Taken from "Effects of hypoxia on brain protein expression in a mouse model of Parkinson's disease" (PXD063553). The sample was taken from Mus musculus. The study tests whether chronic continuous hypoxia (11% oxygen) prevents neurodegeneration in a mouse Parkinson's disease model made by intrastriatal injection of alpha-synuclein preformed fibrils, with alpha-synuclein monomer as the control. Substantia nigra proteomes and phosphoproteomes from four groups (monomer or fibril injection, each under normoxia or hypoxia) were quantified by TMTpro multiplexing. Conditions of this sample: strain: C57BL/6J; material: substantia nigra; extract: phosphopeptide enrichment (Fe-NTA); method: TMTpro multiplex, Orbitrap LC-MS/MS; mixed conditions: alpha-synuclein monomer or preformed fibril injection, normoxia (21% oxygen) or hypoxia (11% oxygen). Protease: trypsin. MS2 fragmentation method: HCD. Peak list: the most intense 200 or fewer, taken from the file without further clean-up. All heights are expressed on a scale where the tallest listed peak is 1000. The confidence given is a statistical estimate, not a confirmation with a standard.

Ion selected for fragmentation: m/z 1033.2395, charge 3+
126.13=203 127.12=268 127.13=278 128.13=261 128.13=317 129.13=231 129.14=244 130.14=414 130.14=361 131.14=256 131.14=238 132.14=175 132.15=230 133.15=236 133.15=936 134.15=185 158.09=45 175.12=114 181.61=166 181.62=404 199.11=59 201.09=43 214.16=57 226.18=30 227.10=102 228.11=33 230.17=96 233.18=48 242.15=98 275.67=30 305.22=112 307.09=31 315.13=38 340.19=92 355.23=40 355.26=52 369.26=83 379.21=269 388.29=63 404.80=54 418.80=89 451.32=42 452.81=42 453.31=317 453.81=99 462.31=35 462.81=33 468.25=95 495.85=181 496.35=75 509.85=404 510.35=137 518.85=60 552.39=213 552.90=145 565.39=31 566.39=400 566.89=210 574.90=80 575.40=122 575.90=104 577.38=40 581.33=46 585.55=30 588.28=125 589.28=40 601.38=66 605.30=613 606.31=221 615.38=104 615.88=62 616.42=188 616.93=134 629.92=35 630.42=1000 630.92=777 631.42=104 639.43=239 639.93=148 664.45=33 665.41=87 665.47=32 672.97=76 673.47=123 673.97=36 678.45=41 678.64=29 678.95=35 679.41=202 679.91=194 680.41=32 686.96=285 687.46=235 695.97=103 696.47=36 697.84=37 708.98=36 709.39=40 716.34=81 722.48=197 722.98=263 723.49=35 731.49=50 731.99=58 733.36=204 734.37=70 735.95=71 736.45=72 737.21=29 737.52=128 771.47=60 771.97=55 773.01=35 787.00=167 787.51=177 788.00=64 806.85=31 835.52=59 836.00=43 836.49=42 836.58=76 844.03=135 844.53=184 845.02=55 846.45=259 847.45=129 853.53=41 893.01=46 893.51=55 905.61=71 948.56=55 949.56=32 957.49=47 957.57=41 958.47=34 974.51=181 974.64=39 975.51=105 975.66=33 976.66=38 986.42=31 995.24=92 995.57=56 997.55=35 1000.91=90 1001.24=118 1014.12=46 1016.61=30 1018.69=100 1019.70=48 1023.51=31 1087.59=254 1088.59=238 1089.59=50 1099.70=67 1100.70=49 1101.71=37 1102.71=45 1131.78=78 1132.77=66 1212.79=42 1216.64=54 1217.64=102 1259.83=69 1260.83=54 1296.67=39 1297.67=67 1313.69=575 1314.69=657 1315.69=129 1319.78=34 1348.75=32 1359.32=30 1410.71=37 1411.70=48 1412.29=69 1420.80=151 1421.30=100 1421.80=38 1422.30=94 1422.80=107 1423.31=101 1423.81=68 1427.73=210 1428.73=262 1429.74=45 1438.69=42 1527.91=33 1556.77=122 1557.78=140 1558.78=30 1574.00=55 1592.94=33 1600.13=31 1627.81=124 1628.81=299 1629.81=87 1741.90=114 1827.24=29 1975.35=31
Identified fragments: y1 +R 175.12, y3 +GF 379.21, y5 +PE 605.30, y6 +Q 733.36, y7 +L 846.45, y8 +Q 974.51, y9 +L 1087.59, y10 +E 1216.64, y11 +P 1313.69, y12 +N 1427.73, y13 +E 1556.77, y14 +A 1627.81, b1 +[TMTpro]-K[TMTpro] 737.52, b1 2+ 369.26, b2 +V 836.58, b2 2+ 418.80, b5 2+ +S[Phospho]LL 615.38, b6 2+ +Q 679.41, b7 2+ +I 735.95, b8 2+ +A 771.47, b9 2+ +E 836.00, b10 2+ +N 893.01, y1-NH3 158.09, y5-NH3 588.28, y6-NH3 716.34, y8-NH3 957.49, y12-NH3 1410.71, b3-H3PO4 905.61, b3-H3PO4 2+ 453.31, b4-H3PO4 1018.69, b4-H3PO4 2+ 509.85, b5-H3PO4 1131.78, b5-H3PO4 2+ 566.39, b6-H3PO4 1259.83, b6-H3PO4 2+ 630.42, b7-H3PO4 2+ 686.96, b8-H3PO4 2+ 722.48, b9-H3PO4 2+ 787.00, b10-H3PO4 2+ 844.03, b12-NH3 2+ 997.55, internal PE-CO 199.11, internal AE 201.09, internal LQ-CO 214.16, internal PE 227.10, internal LQ 242.15, internal AEN 315.13, internal PEL 340.19, internal LLQ 355.23, internal PELQ 468.25, internal PELQL 581.33, internal PELQLQ 709.39, whole tag 305.22, reporter ion 126.13, reporter ion 127.12, reporter ion 127.13, reporter ion 128.13, reporter ion 128.13, reporter ion 129.13, reporter ion 129.14, reporter ion 130.14, reporter ion 130.14, reporter ion 131.14, reporter ion 131.14, reporter ion 132.14, reporter ion 132.15, reporter ion 133.15, reporter ion 133.15, reporter ion 134.15, internal PE 13C 228.11, b3-H3PO4 2+ 13C 453.81, b4-H3PO4 2+ 13C 510.35, b5-H3PO4 2+ 13C 566.89, y5-NH3 13C 589.28, y5 13C 606.31, b5 2+ 13C 615.88, b6-H3PO4 2+ 13C 630.92, b6-H3PO4 2+ 13C2 631.42, b6 2+ 13C 679.91, b6 2+ 13C2 680.41, b7-H3PO4 2+ 13C 687.46, b8-H3PO4 2+ 13C 722.98, b8-H3PO4 2+ 13C2 723.49, y6 13C 734.37, b7 2+ 13C 736.45, b8 2+ 13C 771.97, b9-H3PO4 2+ 13C 787.51, b9-H3PO4 2+ 13C2 788.00, b9 2+ 13C 836.49, b10-H3PO4 2+ 13C 844.53, b10-H3PO4 2+ 13C2 845.02, y7 13C 847.45, b10 2+ 13C 893.51, y8 13C 975.51, b4-H3PO4 13C 1019.70, y9 13C 1088.59, y9 13C2 1089.59, b5-H3PO4 13C 1132.77, b6-H3PO4 13C 1260.83, y11 13C 1314.69, y11 13C2 1315.69, y12 13C 1428.73, y12 13C2 1429.74, y13 13C 1557.78, y13 13C2 1558.78
ID: [TMTpro]-K[TMTpro]VS[Phospho]LLQIAENPELQLQPEGFR 99%
Mods: a TMTpro tag on the N-terminus, a TMTpro tag on K1 and phosphorylation on S3
Calculated mass: 3096.6870 Da
Mass error: +3.1 ppm
Intensity explained: 73%
Cleavages seen: 16 of 20
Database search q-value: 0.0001
Source protein: Kelch domain-containing protein 7A (Klhdc7a, A2APT9)
Residues: 359-379
Organism: Mus musculus
Neutral mass: 3096.697 Da